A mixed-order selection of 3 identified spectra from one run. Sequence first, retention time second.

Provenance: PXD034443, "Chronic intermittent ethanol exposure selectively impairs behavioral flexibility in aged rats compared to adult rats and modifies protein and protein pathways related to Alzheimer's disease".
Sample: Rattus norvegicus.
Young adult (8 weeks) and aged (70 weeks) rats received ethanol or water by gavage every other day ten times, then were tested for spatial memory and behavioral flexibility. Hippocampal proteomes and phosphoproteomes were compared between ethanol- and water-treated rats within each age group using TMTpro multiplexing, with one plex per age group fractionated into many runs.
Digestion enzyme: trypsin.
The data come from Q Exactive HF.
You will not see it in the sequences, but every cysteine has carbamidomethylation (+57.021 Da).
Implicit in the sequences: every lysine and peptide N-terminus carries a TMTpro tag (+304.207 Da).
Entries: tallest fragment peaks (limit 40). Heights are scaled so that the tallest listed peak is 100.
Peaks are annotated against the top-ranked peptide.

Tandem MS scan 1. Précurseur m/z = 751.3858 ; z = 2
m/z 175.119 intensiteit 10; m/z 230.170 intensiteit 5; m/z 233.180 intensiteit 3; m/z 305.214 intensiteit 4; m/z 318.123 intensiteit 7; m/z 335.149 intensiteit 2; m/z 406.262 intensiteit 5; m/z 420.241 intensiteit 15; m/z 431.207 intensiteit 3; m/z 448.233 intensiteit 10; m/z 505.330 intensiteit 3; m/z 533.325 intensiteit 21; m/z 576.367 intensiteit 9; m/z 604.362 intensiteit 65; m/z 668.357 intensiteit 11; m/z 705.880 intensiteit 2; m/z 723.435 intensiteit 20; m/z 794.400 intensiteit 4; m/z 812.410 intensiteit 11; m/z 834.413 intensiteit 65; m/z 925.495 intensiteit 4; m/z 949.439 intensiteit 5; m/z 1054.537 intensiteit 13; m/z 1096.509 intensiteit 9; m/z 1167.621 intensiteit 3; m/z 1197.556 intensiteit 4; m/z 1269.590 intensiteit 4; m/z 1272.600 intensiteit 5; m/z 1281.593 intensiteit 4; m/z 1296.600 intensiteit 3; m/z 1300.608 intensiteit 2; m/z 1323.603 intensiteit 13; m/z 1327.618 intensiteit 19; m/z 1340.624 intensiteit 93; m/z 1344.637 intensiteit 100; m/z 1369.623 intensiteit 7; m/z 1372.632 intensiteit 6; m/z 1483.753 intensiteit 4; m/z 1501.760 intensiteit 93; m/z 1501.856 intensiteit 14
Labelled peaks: 175.119 -> y1 +R | 335.149 -> y2 +C | 448.233 -> y3 +L | 834.413 -> y7 | 949.439 -> y8 +N(+0.98) | 1096.509 -> y9 +F | 406.262 -> b1 +T | 668.357 -> b3 +FN(+0.98) | 812.410 -> b5 +GS | 925.495 -> b6 +I | 1054.537 -> b7 +E | 1167.621 -> b8 +L | 318.123 -> y2-NH3 | 431.207 -> y3-NH3 | 794.400 -> b5-H2O | 1501.760 -> precursor | 305.214 -> cleaved tag
Top candidate: TFN(+0.98)GSIELCR
Est. probability: 99%
Alternatives: nothing close
Retention time: 60.4 min

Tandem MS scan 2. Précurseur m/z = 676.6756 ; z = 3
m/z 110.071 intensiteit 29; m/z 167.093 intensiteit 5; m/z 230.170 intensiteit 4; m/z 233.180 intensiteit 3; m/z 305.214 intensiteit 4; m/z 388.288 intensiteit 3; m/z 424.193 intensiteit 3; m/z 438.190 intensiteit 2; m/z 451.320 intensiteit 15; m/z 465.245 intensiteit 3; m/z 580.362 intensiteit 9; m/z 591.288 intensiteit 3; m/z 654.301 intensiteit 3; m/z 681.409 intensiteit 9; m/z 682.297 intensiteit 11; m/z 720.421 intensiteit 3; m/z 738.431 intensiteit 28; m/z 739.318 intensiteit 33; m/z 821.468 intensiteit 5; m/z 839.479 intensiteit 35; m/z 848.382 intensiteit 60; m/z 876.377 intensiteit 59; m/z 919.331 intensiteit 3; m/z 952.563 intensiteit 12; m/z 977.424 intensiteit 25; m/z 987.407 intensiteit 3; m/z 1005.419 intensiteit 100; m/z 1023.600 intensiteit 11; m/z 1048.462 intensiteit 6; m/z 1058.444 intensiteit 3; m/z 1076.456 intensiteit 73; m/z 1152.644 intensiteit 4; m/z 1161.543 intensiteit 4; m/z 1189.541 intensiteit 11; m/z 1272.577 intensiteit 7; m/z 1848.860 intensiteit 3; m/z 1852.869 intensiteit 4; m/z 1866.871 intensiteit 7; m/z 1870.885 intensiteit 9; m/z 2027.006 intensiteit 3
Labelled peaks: 451.320 -> y1 +K | 580.362 -> y2 +E | 681.409 -> y3 +T | 738.431 -> y4 +G | 839.479 -> y5 +T | 952.563 -> y6 +L | 1023.600 -> y7 +A | 1152.644 -> y8 +E | 465.245 -> b1 +C | 682.297 -> b3 +GC | 739.318 -> b4 +G | 876.377 -> b5 +H | 1005.419 -> b6 +E | 1076.456 -> b7 +A | 1189.541 -> b8 +L | 720.421 -> y4-H2O | 821.468 -> y5-H2O | 987.407 -> b6-H2O | 1058.444 -> b7-H2O | 1272.577 -> b9-H2O | 654.301 -> a3 | 848.382 -> a5 | 977.424 -> a6 | 1048.462 -> a7 | 1161.543 -> a8 | 110.071 -> imm(H) | 305.214 -> cleaved tag
Top candidate: CGCGHEALTGTEK
Est. probability: 99%
Alternatives: nothing close
Retention time: 30.0 min

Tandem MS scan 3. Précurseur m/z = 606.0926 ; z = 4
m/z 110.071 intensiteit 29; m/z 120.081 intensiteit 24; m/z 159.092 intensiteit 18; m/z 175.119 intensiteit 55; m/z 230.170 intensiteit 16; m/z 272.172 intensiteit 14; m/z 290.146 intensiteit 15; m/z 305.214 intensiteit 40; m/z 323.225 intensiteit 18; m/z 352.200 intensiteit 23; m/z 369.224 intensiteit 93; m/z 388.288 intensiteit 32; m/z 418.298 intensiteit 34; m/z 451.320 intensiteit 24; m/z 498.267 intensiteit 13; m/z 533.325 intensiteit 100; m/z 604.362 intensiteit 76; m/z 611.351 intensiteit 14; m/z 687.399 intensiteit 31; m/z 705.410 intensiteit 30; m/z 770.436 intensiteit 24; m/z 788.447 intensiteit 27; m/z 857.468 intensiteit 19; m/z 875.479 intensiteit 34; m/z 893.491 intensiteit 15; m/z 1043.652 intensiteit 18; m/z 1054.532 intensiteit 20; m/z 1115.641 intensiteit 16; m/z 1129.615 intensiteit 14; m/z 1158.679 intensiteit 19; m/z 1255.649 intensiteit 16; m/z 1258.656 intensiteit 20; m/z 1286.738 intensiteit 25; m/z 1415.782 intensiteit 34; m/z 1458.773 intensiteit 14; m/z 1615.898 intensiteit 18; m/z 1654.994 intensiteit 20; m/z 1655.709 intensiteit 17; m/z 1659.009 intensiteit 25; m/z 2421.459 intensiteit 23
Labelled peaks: 175.119 -> y1 +R | 272.172 -> y2 +P | 369.224 -> y3 +P | 498.267 -> y4 +E | 611.351 -> y5 +I | 1043.652 -> y6 +K | 1158.679 -> y7 +D | 1286.738 -> y8 +Q | 1415.782 -> y9 +E | 1615.898 -> y11 +SL | 418.298 -> b1 +L | 533.325 -> b2 +N(+0.98) | 604.362 -> b3 +A | 705.410 -> b4 +T | 893.491 -> b6 +TS | 352.200 -> y3-NH3 | 687.399 -> b4-H2O | 788.447 -> b5-H2O | 875.479 -> b6-H2O | 305.214 -> cleaved tag
Top candidate: LN(+0.98)ATTSLEQDKIEPPR
Est. probability: 99%
Alternatives: nothing close
Retention time: 62.3 min